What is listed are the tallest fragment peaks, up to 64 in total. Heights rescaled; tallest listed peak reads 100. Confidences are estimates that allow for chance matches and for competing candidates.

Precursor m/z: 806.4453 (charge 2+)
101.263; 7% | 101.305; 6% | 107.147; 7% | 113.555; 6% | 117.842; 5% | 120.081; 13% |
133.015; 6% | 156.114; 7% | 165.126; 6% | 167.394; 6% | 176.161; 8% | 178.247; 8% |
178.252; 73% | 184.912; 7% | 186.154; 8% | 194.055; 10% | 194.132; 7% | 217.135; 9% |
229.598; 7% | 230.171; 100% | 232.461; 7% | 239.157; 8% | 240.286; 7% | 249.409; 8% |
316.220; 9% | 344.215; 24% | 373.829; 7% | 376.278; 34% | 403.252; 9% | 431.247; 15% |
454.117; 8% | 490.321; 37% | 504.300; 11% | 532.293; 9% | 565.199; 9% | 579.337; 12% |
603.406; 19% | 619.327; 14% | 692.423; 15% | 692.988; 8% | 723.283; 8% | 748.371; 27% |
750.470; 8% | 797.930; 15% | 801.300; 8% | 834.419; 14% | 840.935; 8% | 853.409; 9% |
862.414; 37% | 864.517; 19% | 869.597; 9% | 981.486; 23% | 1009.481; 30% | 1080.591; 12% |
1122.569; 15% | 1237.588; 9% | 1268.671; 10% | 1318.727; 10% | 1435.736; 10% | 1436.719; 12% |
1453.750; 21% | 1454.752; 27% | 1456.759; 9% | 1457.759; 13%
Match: (tmt)-NSTSENFLNK(tmt) 0.99
Chemical formula: C64[13C]8H116N16[15N]2O23 | Monoisotopic mass: 1610.8670 Da | Precursor mass error: +5.6 ppm | Matched intensity: 54% | Cleavages seen: 9 of 9 | Protein: DUF370 domain-containing protein (Dhaf_0004, B8FXW9) | Residues: 28-37 | Species: Desulfitobacterium hafniense | Measured neutral mass: 1610.876 Da
Fragment assignments:
120.08,Imm-F
230.17,intact tag
316.22,a1
344.22,b1
376.28,y1
403.25,a2
431.25,b2
490.32,y2
504.30,a3
532.29,b3
603.41,y3
619.33,b4
748.37,b5
750.47,y4
797.93,parent-NH3++
834.42,a6
862.41,b6
864.52,y5
981.49,a7
1009.48,b7
1080.59,y7
1122.57,b8
1268.67,y9

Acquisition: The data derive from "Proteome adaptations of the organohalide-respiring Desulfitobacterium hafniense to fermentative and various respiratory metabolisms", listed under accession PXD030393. Origin (species): Desulfitobacterium hafniense DCB-2. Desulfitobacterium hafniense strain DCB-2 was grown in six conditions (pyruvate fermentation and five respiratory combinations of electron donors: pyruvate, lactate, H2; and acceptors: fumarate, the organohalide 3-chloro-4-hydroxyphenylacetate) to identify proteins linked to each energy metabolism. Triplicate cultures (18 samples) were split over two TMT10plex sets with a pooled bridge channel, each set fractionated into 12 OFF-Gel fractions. Sample conditions: strain: DCB-2; material: cells; extract: OFF-Gel peptide fraction; fraction: 04. Digestion: trypsin. MS instrument: Orbitrap Fusion Lumos | fragmentation: HCD.